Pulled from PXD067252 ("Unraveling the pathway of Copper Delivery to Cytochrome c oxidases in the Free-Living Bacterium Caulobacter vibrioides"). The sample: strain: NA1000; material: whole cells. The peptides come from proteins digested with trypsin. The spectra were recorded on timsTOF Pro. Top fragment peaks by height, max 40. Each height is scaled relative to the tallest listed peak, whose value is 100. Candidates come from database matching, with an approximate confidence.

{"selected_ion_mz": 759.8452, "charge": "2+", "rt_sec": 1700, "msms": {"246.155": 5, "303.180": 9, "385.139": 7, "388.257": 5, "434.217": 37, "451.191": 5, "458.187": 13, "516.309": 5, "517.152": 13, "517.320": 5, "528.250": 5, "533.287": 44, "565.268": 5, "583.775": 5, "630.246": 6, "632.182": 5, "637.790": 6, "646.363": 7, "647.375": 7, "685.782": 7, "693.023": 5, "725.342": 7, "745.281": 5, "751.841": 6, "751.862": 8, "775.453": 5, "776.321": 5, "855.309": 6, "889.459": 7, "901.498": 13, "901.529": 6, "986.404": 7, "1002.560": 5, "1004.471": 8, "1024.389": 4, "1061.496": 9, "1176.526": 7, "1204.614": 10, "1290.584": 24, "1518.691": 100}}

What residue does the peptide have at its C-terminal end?
R = arginine.

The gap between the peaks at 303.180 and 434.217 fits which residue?
Observed difference: 131.037. Matching residue: methionine (M). Residue mass: 131.040.

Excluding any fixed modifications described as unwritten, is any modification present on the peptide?
Modifications to report: none.

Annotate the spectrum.
246.155: y2 | 303.180: y3 | 434.217: y4 | 533.287: y5 | 646.363: y6 | 889.459: y8 | 1004.471: y9 | 1061.496: y10 | 1176.526: y11 | 1290.584: y13 | 458.187: b5 | 630.246: b7 | 986.404: b10 | 855.309: b9-H2O | 1518.691: parent

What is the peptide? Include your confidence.
1. LDGGDGDDQIVMGAR - 0.99

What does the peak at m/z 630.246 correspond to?
The signal at m/z 630.246 is annotated b7: the first 7 residues (LDGGDGD), charge 1+.

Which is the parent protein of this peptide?
Calcium-binding protein (CCNA_02156, A0A0H3C9P8), residues 306 to 320.

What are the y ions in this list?
y2, y3, y4, y5, y6, y8, y9, y10, y11 and y13.